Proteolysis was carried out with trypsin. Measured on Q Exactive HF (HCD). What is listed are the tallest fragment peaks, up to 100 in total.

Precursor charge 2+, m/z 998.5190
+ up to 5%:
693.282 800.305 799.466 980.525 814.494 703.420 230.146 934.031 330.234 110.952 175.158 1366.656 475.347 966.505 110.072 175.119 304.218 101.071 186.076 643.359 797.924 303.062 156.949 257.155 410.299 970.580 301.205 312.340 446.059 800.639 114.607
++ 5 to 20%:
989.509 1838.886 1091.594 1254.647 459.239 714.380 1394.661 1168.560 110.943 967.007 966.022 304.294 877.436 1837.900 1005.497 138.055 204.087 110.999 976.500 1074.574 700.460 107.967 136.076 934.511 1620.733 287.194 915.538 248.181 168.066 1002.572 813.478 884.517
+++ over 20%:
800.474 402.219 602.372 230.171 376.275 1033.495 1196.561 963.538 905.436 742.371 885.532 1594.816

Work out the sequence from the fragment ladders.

The uncharged mass of the precursor at m/z 998.5190 (2+) is 1995.023 Da.

y ions, from the C-terminus, starting at water plus a proton (19.018):
y1 376.275: +357.257 = K(+229.16)
y3 602.372: +226.097 = a gap that fits E + P (order open)
y4 703.420: +101.048 = T
y5 800.474: +97.054 = P
y6 963.538: +163.064 = Y
y7 1091.594: +128.056 = Q
y8 1254.647: +163.053 = Y
y 1594.816: +340.169 = residues left unassigned
Step from the final y ion to the whole peptide (MH+): 401.21 = a gap that fits D + G, after taking off the terminal +229.16 (order open)

Starting from a proton (1.007), the b series reads from the N-terminus:
b1 287.194: +286.187 = G with the terminal +229.16
b2 402.219: +115.025 = D
b3 459.239: +57.020 = G
b5 742.371: +283.132 = a gap that fits P + W (order open)
b6 905.436: +163.065 = Y
b7 1033.495: +128.059 = Q
b8 1196.561: +163.066 = Y
b10 1394.661: +198.100 = a gap that fits P + T (order open)
Last b -> MH+ - H2O (whole peptide): 583.36 = residues left unassigned

Result: [+229.1629]-GDG{283.132}YQYPT{226.097}K[+229.1629], incomplete where a mass is shown.

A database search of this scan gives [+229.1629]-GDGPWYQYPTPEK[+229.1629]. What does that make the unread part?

Gap 283.132 -> PW (283.132)
Gap 226.097 -> PE (226.095)
The peptide's calculated mass is 1995.014 Da.

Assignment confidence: high
Annotation: 101.071 = immonium Q, 136.076 = immonium Y, 230.171 = whole tag, 287.194 = b1, 376.275 = y1, 402.219 = b2, 459.239 = b3, 602.372 = y3, 703.420 = y4, 714.380 = a5, 742.371 = b5, 800.474 = y5, 905.436 = b6, 963.538 = y6, 989.509 = precursor-H2O²⁺, 1005.497 = a7, 1033.495 = b7, 1074.574 = y7-NH3, 1091.594 = y7, 1168.560 = a8, 1196.561 = b8, 1254.647 = y8, 1366.656 = a10, 1394.661 = b10, 1594.816 = y11